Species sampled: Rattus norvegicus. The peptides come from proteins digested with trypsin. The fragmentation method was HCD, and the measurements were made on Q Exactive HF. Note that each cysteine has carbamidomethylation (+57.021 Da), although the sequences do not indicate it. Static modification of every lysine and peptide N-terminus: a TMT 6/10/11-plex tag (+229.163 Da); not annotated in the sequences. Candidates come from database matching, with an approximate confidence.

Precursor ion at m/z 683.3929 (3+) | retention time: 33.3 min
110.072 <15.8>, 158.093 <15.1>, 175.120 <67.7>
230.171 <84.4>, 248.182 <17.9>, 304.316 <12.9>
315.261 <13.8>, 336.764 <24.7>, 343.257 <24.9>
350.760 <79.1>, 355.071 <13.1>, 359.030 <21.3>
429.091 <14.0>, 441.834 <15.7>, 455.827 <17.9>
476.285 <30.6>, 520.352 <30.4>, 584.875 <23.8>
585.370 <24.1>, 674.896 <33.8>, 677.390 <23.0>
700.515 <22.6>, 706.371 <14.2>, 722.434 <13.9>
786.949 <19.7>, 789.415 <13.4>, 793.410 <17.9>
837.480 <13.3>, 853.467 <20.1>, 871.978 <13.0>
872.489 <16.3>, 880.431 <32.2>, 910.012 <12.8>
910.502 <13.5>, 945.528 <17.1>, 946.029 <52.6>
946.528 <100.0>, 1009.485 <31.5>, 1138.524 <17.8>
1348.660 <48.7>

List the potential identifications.
1) LKPLEESSTETSLR (prob. 0.99)

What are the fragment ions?
y1-NH3 158.093
y1 175.120
tag ion 230.171
a1 315.261
b1 343.257
b2^2 350.760
b4^2 455.827
y4 476.285
b5^2 520.352
b6^2 584.875
p-H2O^3 677.390
b2 700.515
y6 706.371
b9^2 722.434
b10^2 786.949
y7 793.410
b11^2 837.480
y13^2 853.467
b12-H2O^2 871.978
b12-NH3^2 872.489
y8 880.431
y9 1009.485
y10 1138.524
y12 1348.660

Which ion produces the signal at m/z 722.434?
The peak at m/z 722.434 is assigned to b9^2, which represents the first 9 residues (LKPLEESST), charge 2+.

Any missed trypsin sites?
It has none.